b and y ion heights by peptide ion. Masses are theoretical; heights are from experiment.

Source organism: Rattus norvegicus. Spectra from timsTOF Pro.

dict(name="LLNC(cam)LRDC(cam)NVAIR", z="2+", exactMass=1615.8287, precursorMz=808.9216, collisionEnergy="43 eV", mzs=[572.352, 614.333, 732.382, 770.434, 847.409, 885.461, 1003.510, 1159.535, 1390.668], intensities=[99, 51, 80, 30, 76, 28, 66, 42, 100], label=["y5", "b5", "y6", "b6", "y7", "b7", "y8", "b9", "y11"])

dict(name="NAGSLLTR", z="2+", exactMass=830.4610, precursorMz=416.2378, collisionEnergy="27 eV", mzs=[276.167, 389.251, 502.335, 589.367, 646.388, 717.425], intensities=[24, 10, 27, 18, 100, 49], label=["y2", "y3", "y4", "y5", "y6", "y7"])

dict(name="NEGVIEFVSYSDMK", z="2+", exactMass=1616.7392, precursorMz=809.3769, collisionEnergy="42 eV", mzs=[244.093, 278.153, 301.114, 393.180, 400.183, 480.212, 513.267, 642.309, 643.276, 730.308, 789.378, 829.376, 888.446, 975.478, 976.444, 1105.487, 1218.571, 1374.661, 1471.641], intensities=[50, 14, 60, 56, 79, 100, 43, 55, 37, 73, 21, 31, 30, 24, 36, 37, 5, 40, 32], label=["b2", "y2", "b3", "y3", "b4", "y4", "b5", "b6", "y5", "y6", "b7", "y7", "b8", "b9", "y8", "y9", "y10", "y12", "b13"])

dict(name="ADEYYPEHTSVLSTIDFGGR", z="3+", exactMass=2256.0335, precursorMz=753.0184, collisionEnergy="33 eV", mzs=[436.230, 483.256, 551.257, 597.241, 642.241, 664.341, 746.833, 765.389, 808.407, 852.421, 868.336, 965.505, 971.471, 1064.573, 1292.543], intensities=[65, 100, 50, 56, 14, 41, 62, 40, 54, 28, 53, 31, 30, 17, 30], label=["y4", "y9^2", "y5", "b10^2", "b5", "y6", "b13^2", "y7", "y15^2", "y8", "b7", "y9", "y17^2", "y10", "b11"])

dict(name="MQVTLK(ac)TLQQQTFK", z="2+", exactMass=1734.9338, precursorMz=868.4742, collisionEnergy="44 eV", mzs=[260.106, 359.175, 395.229, 460.222, 523.287, 573.307, 651.346, 743.412, 779.405, 844.460, 892.489, 993.536, 1085.602, 1163.642, 1276.726, 1377.774], intensities=[70, 100, 82, 90, 38, 59, 91, 32, 29, 34, 82, 76, 52, 33, 40, 49], label=["b2", "b3", "y3", "b4", "y4", "b5", "y5", "b6", "y6", "b7", "y7", "y8", "b9", "y9", "y10", "y11"])

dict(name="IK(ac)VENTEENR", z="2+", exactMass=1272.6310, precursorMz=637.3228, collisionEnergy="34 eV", mzs=[284.197, 289.162, 383.265, 418.204, 512.308, 547.247, 626.351, 648.295, 727.398, 762.338, 856.441, 891.380, 985.484, 990.449, 1160.554], intensities=[64, 14, 22, 13, 18, 19, 11, 28, 8, 77, 8, 100, 12, 59, 35], label=["b2", "y2", "b3", "y3", "b4", "y4", "b5", "y5", "b6", "y6", "b7", "y7", "b8", "y8", "y9"])